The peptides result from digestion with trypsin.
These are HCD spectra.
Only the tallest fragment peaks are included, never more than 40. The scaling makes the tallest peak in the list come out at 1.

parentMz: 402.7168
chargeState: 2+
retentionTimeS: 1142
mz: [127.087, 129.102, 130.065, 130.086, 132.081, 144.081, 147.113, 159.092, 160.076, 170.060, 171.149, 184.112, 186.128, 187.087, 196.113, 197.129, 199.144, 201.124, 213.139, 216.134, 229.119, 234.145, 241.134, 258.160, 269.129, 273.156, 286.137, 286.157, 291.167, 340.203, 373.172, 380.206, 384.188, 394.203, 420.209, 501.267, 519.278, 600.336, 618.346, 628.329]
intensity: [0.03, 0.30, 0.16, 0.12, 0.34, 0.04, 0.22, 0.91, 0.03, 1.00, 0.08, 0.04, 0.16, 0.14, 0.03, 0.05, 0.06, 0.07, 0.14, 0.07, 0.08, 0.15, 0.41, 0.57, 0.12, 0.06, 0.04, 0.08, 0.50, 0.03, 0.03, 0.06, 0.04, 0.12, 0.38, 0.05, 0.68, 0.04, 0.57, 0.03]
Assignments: 147.113 [y1]; 234.145 [y2]; 291.167 [y3]; 420.209 [y4]; 519.278 [y5]; 618.346 [y6]; 286.157 [b2]; 129.102 [y1-H2O]; 130.086 [y1-NH3]; 216.134 [y2-H2O]; 273.156 [y3-H2O]; 501.267 [y5-H2O]; 600.336 [y6-H2O]; 258.160 [a2]; 394.203 [prec-NH3 2+]; 171.149 [internal-VV-CO]; 199.144 [internal-VV]; 201.124 [internal-VE-CO]; 229.119 [internal-VE]; 373.172 [internal-VEGS]; 159.092 [imm(W)]
Best match: WVVEGSK
Confidence: 0.99
Formula: C37H57N9O11
Error: +1.6 ppm
Share of listed intensity explained: 64%
Measured neutral mass: 803.419 Da
Peptide ends: one end was not made by the enzyme
Stretches of unproven order: none